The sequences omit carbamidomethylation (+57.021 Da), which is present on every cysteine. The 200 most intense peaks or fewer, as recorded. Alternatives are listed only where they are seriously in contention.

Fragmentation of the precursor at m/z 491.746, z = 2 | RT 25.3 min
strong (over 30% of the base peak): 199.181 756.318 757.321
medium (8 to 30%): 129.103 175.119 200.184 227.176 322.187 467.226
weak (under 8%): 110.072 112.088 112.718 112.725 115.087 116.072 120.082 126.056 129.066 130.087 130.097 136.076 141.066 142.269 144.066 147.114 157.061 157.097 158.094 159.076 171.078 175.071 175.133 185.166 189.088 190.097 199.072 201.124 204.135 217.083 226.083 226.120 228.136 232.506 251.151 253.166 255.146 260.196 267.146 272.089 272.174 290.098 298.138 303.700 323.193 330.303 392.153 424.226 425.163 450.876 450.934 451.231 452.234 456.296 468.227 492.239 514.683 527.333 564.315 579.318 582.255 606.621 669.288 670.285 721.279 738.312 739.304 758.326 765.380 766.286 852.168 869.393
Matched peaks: 175.119: y1, 467.226: y3, 582.255: y4, 669.288: y5, 756.318: y6, 227.176: b2, 158.094: y1-NH3, 738.312: y6-H2O, 199.181: a2, 157.061: internal SS-H2O, 175.071: internal SS, 201.124: internal IS, 272.089: internal SSD-H2O, 290.098: internal SSD, 112.088: immonium R-NH3, 136.076: immonium Y, 200.184: a2 isotope, 468.227: y3 isotope, 670.285: y5 isotope, 757.321: y6 isotope, 758.326: y6 2nd isotope
Peptide candidates:
- LISSDYER [0.70]
- LLSSDYER [0.30]
The sequence fits with Ile and with Leu.
Measured neutral mass: 981.477 Da

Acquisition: organism=Homo sapiens. The experiment used HCD for fragmentation.